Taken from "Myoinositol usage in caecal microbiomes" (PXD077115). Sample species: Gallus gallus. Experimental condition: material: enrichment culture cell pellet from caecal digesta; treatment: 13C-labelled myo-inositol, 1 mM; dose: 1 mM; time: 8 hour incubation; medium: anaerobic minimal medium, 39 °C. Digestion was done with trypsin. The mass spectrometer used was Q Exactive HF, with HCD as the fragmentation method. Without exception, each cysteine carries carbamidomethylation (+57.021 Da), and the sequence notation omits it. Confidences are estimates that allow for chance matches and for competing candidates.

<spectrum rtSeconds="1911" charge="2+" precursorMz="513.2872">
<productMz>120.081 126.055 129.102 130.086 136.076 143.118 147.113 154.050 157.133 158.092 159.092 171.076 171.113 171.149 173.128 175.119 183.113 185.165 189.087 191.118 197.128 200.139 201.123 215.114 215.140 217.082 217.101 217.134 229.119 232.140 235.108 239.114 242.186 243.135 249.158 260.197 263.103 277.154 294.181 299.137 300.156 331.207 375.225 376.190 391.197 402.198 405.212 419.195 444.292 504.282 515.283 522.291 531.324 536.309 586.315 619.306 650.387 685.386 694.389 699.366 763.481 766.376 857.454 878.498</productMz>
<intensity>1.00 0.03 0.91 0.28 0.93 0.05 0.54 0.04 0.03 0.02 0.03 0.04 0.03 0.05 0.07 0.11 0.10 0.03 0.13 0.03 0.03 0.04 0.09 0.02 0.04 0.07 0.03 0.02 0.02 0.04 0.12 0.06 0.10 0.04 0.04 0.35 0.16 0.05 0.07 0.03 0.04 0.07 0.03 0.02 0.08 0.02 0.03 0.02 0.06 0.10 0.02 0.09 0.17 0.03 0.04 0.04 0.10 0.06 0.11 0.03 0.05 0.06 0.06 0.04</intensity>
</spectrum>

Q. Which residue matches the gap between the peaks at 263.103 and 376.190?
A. The spacing of 113.087 matches leucine or isoleucine (L/I), whose residue mass is 113.084.

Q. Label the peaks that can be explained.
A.
120.081 immonium F
129.102 y1-H2O
130.086 y1-NH3
147.113 y1
201.123 internal DI-CO
229.119 internal DI
235.108 a2
242.186 y2-H2O
260.197 y2
263.103 b2
375.225 y3
376.190 b3
391.197 internal KFD
504.282 b4
522.291 y4
650.387 y5
766.376 b6
878.498 y7

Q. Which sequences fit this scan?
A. FDIKFDIK
Estimated confidence: firm
Alternative assignments: none